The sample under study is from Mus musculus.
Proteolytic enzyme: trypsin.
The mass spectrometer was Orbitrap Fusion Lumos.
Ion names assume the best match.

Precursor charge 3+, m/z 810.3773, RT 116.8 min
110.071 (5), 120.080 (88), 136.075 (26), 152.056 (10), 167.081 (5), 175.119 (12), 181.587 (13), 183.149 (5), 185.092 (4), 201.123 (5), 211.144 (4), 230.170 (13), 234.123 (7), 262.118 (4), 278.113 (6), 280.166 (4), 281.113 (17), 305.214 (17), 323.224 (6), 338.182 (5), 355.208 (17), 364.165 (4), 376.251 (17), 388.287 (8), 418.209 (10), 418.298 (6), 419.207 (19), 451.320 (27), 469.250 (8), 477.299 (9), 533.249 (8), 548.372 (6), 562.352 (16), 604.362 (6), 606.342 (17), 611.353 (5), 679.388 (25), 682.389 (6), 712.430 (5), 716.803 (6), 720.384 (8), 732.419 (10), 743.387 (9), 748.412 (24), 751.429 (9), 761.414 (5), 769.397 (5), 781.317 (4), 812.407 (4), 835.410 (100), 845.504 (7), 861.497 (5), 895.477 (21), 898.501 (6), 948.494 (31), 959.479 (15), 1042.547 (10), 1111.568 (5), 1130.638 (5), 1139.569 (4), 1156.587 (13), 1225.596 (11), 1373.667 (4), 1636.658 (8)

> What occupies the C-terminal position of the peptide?
Arginine, i.e. R.

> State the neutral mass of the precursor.
Using (m/z − 1.00728) × 3, the mass is 2428.110 Da.

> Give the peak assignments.
120.080 is F immonium, 136.075 is Y immonium, 175.119 is y_1, 183.149 is PL-CO internal, 211.144 is PL internal, 234.123 is NF-CO internal, 262.118 is NF internal, 278.113 is YN internal, 305.214 is cleaved tag, 355.208 is y_3-CH4SO, 376.251 is b_1, 419.207 is y_3, 469.250 is y_4-CH4SO, 477.299 is b_2, 533.249 is y_4, 606.342 is b_3, 679.388 is y_6-CH4SO, 720.384 is b_4, 743.387 is y_6, 812.407 is y_7-H3PO4, 835.410 is b_5, 948.494 is b_6, 959.479 is y_8-H3PO4, 1111.568 is b_7, 1225.596 is b_8

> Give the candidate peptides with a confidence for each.
(+304.21)-ATENDIYNFFS(+79.97)PLNPM(+15.99)R - 99%

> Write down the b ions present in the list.
b1, b2, b3, b4, b5, b6, b7 and b8.

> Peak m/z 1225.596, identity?
m/z: 1225.596 | Ion: b_8 | Description: the first 8 residues (ATENDIYN), charge 1+